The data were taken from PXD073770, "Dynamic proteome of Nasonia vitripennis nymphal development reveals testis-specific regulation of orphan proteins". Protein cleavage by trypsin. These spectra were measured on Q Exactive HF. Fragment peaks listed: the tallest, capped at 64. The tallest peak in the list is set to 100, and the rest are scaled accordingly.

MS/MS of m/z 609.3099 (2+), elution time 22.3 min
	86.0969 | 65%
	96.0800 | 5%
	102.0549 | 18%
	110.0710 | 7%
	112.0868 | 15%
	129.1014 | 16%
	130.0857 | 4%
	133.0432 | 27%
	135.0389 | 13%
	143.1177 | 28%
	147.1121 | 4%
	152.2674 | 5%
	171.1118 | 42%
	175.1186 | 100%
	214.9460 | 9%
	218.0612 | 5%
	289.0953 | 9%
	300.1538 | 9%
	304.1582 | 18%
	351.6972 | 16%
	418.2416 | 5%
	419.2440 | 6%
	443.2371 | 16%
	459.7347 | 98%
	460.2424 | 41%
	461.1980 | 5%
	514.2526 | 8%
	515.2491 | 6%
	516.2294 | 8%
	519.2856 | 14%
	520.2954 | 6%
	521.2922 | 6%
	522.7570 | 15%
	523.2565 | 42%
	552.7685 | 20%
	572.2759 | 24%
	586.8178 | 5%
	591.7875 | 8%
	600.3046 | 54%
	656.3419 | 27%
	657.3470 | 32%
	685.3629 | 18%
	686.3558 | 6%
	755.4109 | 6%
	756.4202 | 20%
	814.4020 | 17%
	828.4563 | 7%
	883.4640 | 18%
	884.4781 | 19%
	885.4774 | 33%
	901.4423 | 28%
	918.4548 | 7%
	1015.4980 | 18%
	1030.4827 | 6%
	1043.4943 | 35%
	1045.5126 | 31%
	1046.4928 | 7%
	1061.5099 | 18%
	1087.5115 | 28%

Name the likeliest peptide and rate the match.
LGESEIERER - confident

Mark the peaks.
mz,ion
86.0969,imm L/I
102.0549,imm E
112.0868,imm R-NH3
143.1177,a2
171.1118,b2
175.1186,y1
300.1538,b3
304.1582,y2
351.6972,y5(2+)
443.2371,y3-NH3
459.7347,y7(2+)
515.2491,y8-H2O(2+)
516.2294,b5
552.7685,y9(2+)
572.2759,y4-NH3
600.3046,prec-H2O(2+)
685.3629,y5-NH3
814.4020,y6-NH3
901.4423,y7-NH3
918.4548,y7
1015.4980,a9
1030.4827,y8-NH3
1043.4943,b9
1087.5115,y9-NH3

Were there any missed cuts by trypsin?
Cleavage did not occur after R8; the total is 1.

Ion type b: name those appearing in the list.
b2, b3, b5 and b9.